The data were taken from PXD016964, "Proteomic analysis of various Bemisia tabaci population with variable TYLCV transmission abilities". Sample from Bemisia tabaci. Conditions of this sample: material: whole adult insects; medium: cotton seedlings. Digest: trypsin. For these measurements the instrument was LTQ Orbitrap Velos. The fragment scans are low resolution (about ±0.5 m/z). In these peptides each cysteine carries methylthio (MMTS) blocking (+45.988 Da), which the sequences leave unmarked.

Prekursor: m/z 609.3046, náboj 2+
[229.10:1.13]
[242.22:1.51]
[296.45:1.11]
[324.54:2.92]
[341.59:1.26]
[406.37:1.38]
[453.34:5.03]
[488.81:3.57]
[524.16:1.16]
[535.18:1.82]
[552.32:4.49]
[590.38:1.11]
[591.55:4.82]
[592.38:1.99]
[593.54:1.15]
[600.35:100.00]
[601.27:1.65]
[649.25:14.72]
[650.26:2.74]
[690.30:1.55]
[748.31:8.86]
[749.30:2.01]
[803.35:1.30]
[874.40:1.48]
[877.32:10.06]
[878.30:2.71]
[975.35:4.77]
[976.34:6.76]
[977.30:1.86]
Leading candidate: QLVEVNEDGSK
P(correct): 99%
Close rivals: -
PTMs: none; Chemical formula: C50H84N14O21; Precursor error: +0.9 ppm; Matched intensity: 84%; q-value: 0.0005; Protein: La protein (BEMITA_LOCUS8492, A0A9P0F5E0); Measured neutral mass: 1216.595 Da; Order not shown by the fragments: Q1-L2, N6-K11
What each peak is:
b4-NH3 453.34
y9 2+ 488.81
b5-NH3 552.32
precursor-H2O 2+ 600.35
y6 649.25
y6 13C 650.26
y7 748.31
y7 13C 749.30
y8 877.32
y8 13C 878.30
y9 976.34
y9 13C 977.30